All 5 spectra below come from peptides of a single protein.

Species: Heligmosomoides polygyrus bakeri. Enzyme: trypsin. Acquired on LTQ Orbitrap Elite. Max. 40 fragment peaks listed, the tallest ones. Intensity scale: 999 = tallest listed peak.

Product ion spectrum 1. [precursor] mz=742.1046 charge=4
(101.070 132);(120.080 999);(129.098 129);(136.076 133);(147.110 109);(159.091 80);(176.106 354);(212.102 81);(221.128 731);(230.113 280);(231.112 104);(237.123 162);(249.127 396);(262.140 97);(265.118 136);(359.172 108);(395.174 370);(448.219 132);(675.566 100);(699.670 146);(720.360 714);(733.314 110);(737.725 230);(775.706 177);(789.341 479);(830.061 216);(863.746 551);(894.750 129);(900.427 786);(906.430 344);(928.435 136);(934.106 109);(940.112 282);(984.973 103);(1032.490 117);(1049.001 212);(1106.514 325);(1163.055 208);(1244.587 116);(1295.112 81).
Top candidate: FTQTYLDGALKPHLM[+15.9949]SEDIPEDWDK (prob. 99%)
Matched peaks: 101.070 [Imm-Q], 120.080 [Imm-F], 136.076 [Imm-Y], 147.110 [y1], 159.091 [Imm-W], 212.102 [internal TQ-H2O], 221.128 [a2], 230.113 [internal TQ], 231.112 [b2-H2O], 237.123 [internal TY-CO], 262.140 [y2], 265.118 [internal TY], 359.172 [b3-H2O], 395.174 [y6++], 448.219 [y3], 699.670 [y18+++], 775.706 [y20+++], 789.341 [y6], 830.061 [y21+++], 863.746 [y22+++], 906.430 [y23+++], 928.435 [y15++], 940.112 [y24+++], 984.973 [y16++], 1032.490 [b18++], 1049.001 [y18++], 1106.514 [y19++], 1163.055 [y20++], 1244.587 [y21++], 1295.112 [y22++]

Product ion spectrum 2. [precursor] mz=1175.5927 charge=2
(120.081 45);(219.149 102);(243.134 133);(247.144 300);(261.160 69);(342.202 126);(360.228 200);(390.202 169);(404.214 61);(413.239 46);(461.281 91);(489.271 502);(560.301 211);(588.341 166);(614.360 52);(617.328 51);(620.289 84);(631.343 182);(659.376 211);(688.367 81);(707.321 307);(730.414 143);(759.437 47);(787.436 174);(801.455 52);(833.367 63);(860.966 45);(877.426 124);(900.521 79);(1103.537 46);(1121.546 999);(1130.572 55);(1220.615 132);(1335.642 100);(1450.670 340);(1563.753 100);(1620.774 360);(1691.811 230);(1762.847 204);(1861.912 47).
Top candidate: VFLEVAAGIDDVPFGISSEDAAK (prob. 99%)
Matched peaks: 120.081 [Imm-F], 219.149 [a2], 243.134 [internal LE], 247.144 [b2], 261.160 [internal FL], 342.202 [internal LEV], 360.228 [b3], 390.202 [internal FLE], 404.214 [y4], 413.239 [internal LEVA], 489.271 [b4], 588.341 [b5], 620.289 [y6], 659.376 [b6], 707.321 [y7], 730.414 [b7], 759.437 [a8], 787.436 [b8], 877.426 [y9], 900.521 [b9], 1103.537 [y11-H2O], 1121.546 [y11], 1130.572 [b11], 1220.615 [y12], 1335.642 [y13], 1450.670 [y14], 1563.753 [y15], 1620.774 [y16], 1691.811 [y17], 1762.847 [y18], 1861.912 [y19]

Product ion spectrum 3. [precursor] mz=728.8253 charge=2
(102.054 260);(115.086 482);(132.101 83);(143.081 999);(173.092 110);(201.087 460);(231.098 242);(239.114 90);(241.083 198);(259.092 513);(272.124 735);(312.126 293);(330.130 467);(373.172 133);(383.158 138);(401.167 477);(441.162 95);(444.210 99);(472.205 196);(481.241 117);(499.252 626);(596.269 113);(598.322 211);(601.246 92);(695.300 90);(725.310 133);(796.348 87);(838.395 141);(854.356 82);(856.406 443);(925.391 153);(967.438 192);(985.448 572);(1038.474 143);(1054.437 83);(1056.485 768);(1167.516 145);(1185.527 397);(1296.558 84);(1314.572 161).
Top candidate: AAEEAEEEVHTEL (prob. 99%)
Matched peaks: 102.054 [Imm-E], 115.086 [a2], 132.101 [y1], 143.081 [b2], 173.092 [internal AE-CO], 201.087 [internal AE], 231.098 [internal TE], 239.114 [internal HT], 241.083 [internal EE-H2O], 259.092 [internal EE], 272.124 [b3], 330.130 [internal AEE], 373.172 [a4], 383.158 [b4-H2O], 401.167 [b4], 444.210 [a5], 472.205 [b5], 481.241 [y4-H2O], 499.252 [y4], 598.322 [y5], 601.246 [b6], 838.395 [y7-H2O], 856.406 [y7], 967.438 [y8-H2O], 985.448 [y8], 1038.474 [y9-H2O], 1056.485 [y9], 1167.516 [y10-H2O], 1185.527 [y10], 1296.558 [y11-H2O], 1314.572 [y11]

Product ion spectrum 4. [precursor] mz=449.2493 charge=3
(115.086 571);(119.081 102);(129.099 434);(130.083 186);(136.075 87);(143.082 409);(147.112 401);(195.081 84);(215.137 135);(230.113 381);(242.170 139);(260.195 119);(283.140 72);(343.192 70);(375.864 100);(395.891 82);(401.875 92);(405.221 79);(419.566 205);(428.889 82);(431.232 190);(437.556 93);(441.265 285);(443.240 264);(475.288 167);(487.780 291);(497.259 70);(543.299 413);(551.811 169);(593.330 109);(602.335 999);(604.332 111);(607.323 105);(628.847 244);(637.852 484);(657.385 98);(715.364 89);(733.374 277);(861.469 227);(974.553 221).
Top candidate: AATQLKEEGSAIK (prob. 99%)
Matched peaks: 115.086 [a2], 143.082 [b2], 147.112 [y1], 230.113 [internal TQ], 260.195 [y2], 475.288 [y5], 487.780 [y9++], 543.299 [y10-NH3++], 551.811 [y10++], 593.330 [y11-H2O++], 602.335 [y11++], 604.332 [y6], 628.847 [y12-H2O++], 637.852 [y12++], 715.364 [y7-H2O], 733.374 [y7], 861.469 [y8], 974.553 [y9]

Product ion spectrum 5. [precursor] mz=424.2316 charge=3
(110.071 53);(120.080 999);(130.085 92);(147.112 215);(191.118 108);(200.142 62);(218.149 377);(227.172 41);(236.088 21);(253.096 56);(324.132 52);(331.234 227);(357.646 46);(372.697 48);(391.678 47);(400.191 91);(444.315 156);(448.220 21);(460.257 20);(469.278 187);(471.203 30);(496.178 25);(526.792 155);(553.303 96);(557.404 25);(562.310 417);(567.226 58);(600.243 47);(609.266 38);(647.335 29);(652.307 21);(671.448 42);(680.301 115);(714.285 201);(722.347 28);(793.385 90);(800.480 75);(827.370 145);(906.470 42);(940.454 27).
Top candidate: FADHENIIIAK (prob. 99%)
Matched peaks: 110.071 [Imm-H], 120.080 [Imm-F], 130.085 [y1-NH3], 147.112 [y1], 191.118 [a2], 218.149 [y2], 253.096 [internal DH], 324.132 [internal ADH], 331.234 [y3], 357.646 [b6++], 444.315 [y4], 469.278 [y8++], 471.203 [b4], 496.178 [internal DHEN], 526.792 [y9++], 553.303 [y10-H2O++], 557.404 [y5], 562.310 [y10++], 600.243 [b5], 671.448 [y6], 714.285 [b6], 827.370 [b7], 940.454 [b8]

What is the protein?
protein disulfide-isomerase (HPBE_LOCUS6202, A0A183FHF8).

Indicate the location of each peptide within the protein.
AATQLKEEGSAIK (65-77), VFLEVAAGIDDVPFGISSEDAAK (207-229), FTQTYLDGALKPHLMSEDIPEDWDK (378-402), FADHENIIIAK (450-460), AAEEAEEEVHTEL (521-533).

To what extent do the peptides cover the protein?
85 of 533 residues; coverage 16%.